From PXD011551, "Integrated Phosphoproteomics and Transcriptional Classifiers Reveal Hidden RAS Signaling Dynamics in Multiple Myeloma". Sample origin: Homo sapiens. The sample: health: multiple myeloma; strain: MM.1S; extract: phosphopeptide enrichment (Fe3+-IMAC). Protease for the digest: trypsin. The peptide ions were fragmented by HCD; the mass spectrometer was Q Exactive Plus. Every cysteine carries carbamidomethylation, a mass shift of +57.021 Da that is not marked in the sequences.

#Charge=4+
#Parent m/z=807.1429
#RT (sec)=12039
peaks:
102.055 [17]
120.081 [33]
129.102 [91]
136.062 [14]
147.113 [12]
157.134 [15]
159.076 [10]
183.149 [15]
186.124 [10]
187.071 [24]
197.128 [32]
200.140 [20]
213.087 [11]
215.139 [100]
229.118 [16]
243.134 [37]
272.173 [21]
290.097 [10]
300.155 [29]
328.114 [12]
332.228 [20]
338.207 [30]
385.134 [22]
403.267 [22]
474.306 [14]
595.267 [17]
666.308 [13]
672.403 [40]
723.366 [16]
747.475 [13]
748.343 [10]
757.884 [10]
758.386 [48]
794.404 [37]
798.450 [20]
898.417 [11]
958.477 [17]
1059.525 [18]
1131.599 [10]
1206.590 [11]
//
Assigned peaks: 147.11: y1 +K; 332.23: y3 +GK; 403.27: y4 +A; 474.31: y5 +A; 672.40: y7 +PT; 243.13: b2 +EL; 129.10: y1-H2O; 798.45: y9-H3PO4; 958.48: y10-H3PO4; 1059.53: y11-H3PO4; 1206.59: y12-H3PO4; 748.34: y15-H3PO4^2; 338.21: b3-H2O; 747.48: b7-H2O; 1131.60: b11-H2O; 102.06: a1; 215.14: a2; 159.08: internal-DA-CO; 186.12: internal-GK; 187.07: internal-DA; 200.14: internal-AK; 213.09: internal-PD; 229.12: internal-ID; 290.10: internal-SSD; 300.16: internal-DAI; 328.11: internal-PDD; 385.13: internal-GPDD; 120.08: imm F
Potential peptides: {"ELLAKPIGPDDAIDALSSDFTCGS(ph)PTAAGKK": 0.90}
Formula: C136H222N35O51PS
Theoretical neutral mass: 3224.5312 Da
Precursor error: +3.5 ppm
Backbone bonds with an ion: 6 of 30
Precursor neutral mass: 3224.542 Da
Residues the ladder does not order: E1-L2, L3-S24, P25-T26, G29-K30